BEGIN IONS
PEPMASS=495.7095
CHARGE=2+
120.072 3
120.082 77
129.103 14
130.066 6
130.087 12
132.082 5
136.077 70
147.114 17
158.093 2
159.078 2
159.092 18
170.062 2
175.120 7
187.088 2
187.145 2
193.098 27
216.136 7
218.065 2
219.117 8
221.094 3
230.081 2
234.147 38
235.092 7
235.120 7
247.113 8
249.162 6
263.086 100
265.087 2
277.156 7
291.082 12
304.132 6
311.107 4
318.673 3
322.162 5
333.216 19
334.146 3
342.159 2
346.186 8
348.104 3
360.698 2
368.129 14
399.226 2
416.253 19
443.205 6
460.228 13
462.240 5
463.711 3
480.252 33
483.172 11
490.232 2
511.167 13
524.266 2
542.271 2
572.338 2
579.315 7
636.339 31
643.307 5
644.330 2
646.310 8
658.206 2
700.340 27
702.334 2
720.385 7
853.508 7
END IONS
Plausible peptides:
  C(+39.99)FGYM(+15.99)VSK, 75%
Peak identities: 120.08 -> imm(F), 129.10 -> y1-H2O, 130.09 -> y1-NH3, 136.08 -> imm(Y), 147.11 -> y1, 193.10 -> internal-GY-CO, 216.14 -> y2-H2O, 219.12 -> internal-M(+15.99)V-CO, 221.09 -> internal-GY, 234.15 -> y2, 247.11 -> internal-M(+15.99)V, 263.09 -> a2, 291.08 -> b2, 311.11 -> internal-YM(+15.99), 322.16 -> y5^2, 333.22 -> y3, 334.15 -> internal-M(+15.99)VS, 342.16 -> y6-NH3^2, 348.10 -> b3, 368.13 -> internal-GYM(+15.99), 416.25 -> y4-CH4SO, 462.24 -> y4-H2O, 463.71 -> parent-CH4SO^2, 480.25 -> y4, 483.17 -> a4, 511.17 -> b4, 579.32 -> y5-CH4SO, 636.34 -> y6-CH4SO, 658.21 -> b5, 700.34 -> y6

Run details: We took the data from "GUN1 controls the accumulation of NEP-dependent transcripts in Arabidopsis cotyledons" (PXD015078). Sample source (organism): Arabidopsis thaliana. Experimental condition: strain: Col-0; genotype: wild type; material: seedlings (cotyledons); treatment: lincomycin; time: 6 days after sowing; extract: soluble protein fraction. The peptides result from digestion with trypsin. MS used: Q Exactive.